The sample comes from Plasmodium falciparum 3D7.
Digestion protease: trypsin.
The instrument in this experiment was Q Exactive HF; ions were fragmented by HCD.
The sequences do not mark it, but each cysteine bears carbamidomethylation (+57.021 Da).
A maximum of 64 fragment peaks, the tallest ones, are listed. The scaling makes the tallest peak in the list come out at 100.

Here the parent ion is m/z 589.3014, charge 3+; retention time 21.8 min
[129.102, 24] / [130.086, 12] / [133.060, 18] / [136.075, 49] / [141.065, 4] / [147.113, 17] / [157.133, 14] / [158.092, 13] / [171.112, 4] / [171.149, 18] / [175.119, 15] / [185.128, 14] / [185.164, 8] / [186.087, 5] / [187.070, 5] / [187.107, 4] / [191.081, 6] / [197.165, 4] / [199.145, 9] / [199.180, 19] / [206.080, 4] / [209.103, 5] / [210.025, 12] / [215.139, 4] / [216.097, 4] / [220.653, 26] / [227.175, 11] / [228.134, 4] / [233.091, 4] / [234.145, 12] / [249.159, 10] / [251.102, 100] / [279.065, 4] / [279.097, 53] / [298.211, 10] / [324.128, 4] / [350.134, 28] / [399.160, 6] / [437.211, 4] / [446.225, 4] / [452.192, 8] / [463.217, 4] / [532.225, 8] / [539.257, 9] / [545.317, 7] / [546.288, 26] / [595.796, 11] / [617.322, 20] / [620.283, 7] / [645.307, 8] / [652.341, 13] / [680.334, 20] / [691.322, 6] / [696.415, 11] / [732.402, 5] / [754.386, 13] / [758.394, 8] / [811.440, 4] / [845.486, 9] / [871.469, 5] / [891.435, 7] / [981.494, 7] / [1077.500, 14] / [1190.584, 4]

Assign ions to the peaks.
147.113  y1
234.145  y2
546.288  y5
617.322  y6
754.386  y7
891.435  y8
446.225  y8++
1077.500  y10
539.257  y10++
1190.584  y11
595.796  y11++
652.341  y12++
279.097  b2
350.134  b3
463.217  b4
129.102  y1-H2O
130.086  y1-NH3
251.102  a2
157.133  internal AI-CO
171.112  internal IG
185.128  internal AI
187.070  internal GE
199.180  internal IL-CO
209.103  internal HA
216.097  internal SQ
227.175  internal IL
298.211  internal AIL
324.128  internal GEH
437.211  internal IGEH
136.075  imm(Y)

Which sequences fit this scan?
DYAILIGEHHAPSQSK
Confidence: 99%

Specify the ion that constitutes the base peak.
Ion a2 is the peak at m/z 251.102: the first 2 residues (DY), charge 1+, minus CO.

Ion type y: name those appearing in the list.
y1, y2, y5, y6, y7, y8, y10, y11 and y12.

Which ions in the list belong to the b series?
b2, b3 and b4.

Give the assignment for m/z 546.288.
The peak at m/z 546.288 comes from y5, that is, the last 5 residues (PSQSK), charge 1+.